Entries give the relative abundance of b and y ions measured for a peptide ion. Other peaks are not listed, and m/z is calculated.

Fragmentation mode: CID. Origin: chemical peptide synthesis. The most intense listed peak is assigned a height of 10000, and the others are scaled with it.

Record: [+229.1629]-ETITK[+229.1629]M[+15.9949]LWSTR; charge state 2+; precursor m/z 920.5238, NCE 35
• [276.167,300] y2
• [331.685,1300] y5 2+
• [359.213,2800] b1
• [363.199,1801] y3
• [460.260,2400] b2
• [516.329,700] b5 2+
• [549.278,2900] y4
• [573.345,1801] b3
• [583.831,600] y7 2+
• [589.846,1200] b6 2+
• [634.355,1300] y8 2+
• [646.388,1500] b7 2+
• [662.362,2700] y5
• [674.392,3401] b4
• [739.428,1200] b8 2+
• [741.421,10000] y10 2+
• [782.944,1200] b9 2+
• [809.397,5698] y6
• [833.468,3899] b10 2+
• [1031.650,3501] b5
• [1166.655,800] y7
• [1178.686,800] b6
• [1267.703,2200] y8
• [1291.770,1300] b7
• [1380.787,1100] y9
• [1477.849,2600] b8
• [1481.835,3000] y10
• [1564.881,1000] b9
• [1665.929,3201] b10

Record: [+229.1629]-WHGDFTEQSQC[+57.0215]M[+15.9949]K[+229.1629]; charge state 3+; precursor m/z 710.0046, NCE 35
• [277.158,100] b2 2+
• [342.175,1700] y3 2+
• [363.182,1100] b4 2+
• [376.276,3401] y1
• [406.204,700] y4 2+
• [416.250,400] b1
• [436.716,700] b5 2+
• [449.720,1801] y5 2+
• [487.240,600] b6 2+
• [513.749,700] y6 2+
• [523.311,3501] y2
• [551.761,2800] b7 2+
• [553.308,1600] b2
• [578.270,300] y7 2+
• [610.330,300] b3
• [615.791,6299] b8 2+
• [628.794,700] y8 2+
• [659.307,2500] b9 2+
• [683.342,10000] y3
• [723.336,4199] b10 2+
• [725.357,1500] b4
• [788.353,500] y11 2+
• [803.351,4399] b11 2+
• [811.400,3101] y4
• [856.882,300] y12 2+
• [872.425,1500] b5
• [876.869,2800] b12 2+
• [898.432,4399] y5
• [973.473,700] b6
• [1026.491,1200] y6
• [1102.516,2800] b7
• [1155.534,300] y7
• [1230.574,1700] b8
• [1317.606,400] b9
• [1445.665,400] b10

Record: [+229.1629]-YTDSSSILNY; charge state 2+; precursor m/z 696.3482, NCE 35
• [296.124,2931] y2
• [393.234,517] b1
• [409.208,2931] y3
• [494.281,517] b2
• [522.292,517] y4
• [609.324,1723] y5
• [783.388,1207] y7
• [870.404,2414] b6
• [983.488,10000] b7
• [1096.572,9478] b8
• [1210.615,517] b9

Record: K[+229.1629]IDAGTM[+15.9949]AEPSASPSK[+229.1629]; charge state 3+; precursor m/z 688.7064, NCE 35
• [232.158,400] y2 2+
• [376.276,200] y1
• [451.761,3301] y7 2+
• [463.308,100] y2
• [481.763,200] b7 2+
• [516.282,200] y8 2+
• [517.281,400] b8 2+
• [551.801,100] y9 2+
• [560.361,2000] y3
• [581.802,5000] b9 2+
• [586.376,200] b3
• [625.318,300] y10 2+
• [630.329,200] b10 2+
• [647.393,1200] y4
• [657.413,10000] b4
• [673.845,300] b11 2+
• [675.842,100] y11 2+
• [709.363,1200] b12 2+
• [718.430,200] y5
• [752.879,1400] b13 2+
• [805.462,200] y6
• [815.482,100] b6
• [902.514,2700] y7
• [1031.557,200] y8
• [1033.555,100] b8
• [1162.598,1100] b9

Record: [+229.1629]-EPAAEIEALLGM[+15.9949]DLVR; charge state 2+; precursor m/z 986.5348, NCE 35
• [359.213,5601] b1
• [387.271,2500] y3
• [456.266,300] b2
• [502.298,500] y4
• [527.303,1200] b3
• [598.340,1500] b4
• [649.334,300] y5
• [706.355,2300] y6
• [727.382,3301] b5
• [807.432,600] y15 2+
• [819.439,1801] y7
• [840.466,2000] b6
• [932.523,1100] y8
• [969.509,3101] b7
• [1003.560,2100] y9
• [1040.546,2200] b8
• [1132.603,1700] y10
• [1153.630,3401] b9
• [1245.687,2000] y11
• [1266.714,2800] b10
• [1323.736,600] b11
• [1374.730,900] y12
• [1445.767,900] y13
• [1470.771,300] b12
• [1516.804,200] y14
• [1585.798,1700] b13
• [1613.857,10000] y15
• [1698.882,300] b14
• [1797.951,900] b15

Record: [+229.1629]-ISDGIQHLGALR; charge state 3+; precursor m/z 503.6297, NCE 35
• [175.119,600] y1
• [288.203,300] y2
• [333.706,2800] y6 2+
• [343.254,200] b1
• [359.240,300] y3
• [397.735,600] y7 2+
• [416.262,10000] y4
• [430.286,300] b2
• [454.277,400] y8 2+
• [482.788,7100] y9 2+
• [490.772,6602] b7 2+
• [529.346,5498] y5
• [540.301,300] y10 2+
• [545.313,4700] b3
• [547.314,2800] b8 2+
• [575.825,1000] b9 2+
• [583.817,500] y11 2+
• [602.335,4099] b4
• [611.343,1300] b10 2+
• [666.405,5098] y6
• [667.885,2600] b11 2+
• [715.419,3501] b5
• [794.463,1000] y7
• [843.477,3899] b6

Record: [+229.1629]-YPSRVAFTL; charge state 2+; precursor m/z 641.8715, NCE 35
• [233.150,400] y2
• [367.213,1200] b4 2+
• [393.234,3999] b1
• [416.748,300] b5 2+
• [452.266,600] b6 2+
• [490.286,100] b2
• [525.800,1801] b7 2+
• [576.324,2800] b8 2+
• [577.318,400] b3
• [706.425,100] y6
• [733.419,200] b4
• [793.457,200] y7
• [890.509,10000] y8
• [903.525,300] b6
• [1050.593,400] b7

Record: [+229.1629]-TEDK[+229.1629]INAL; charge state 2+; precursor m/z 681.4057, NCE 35
• [331.218,200] b1
• [460.260,500] b2
• [466.776,1100] b4 2+
• [523.318,1600] b5 2+
• [575.287,3999] b3
• [580.340,10000] b6 2+
• [615.858,2600] b7 2+
• [787.524,2900] y5
• [902.551,600] y6
• [932.545,100] b4
• [1031.593,300] y7
• [1045.629,100] b5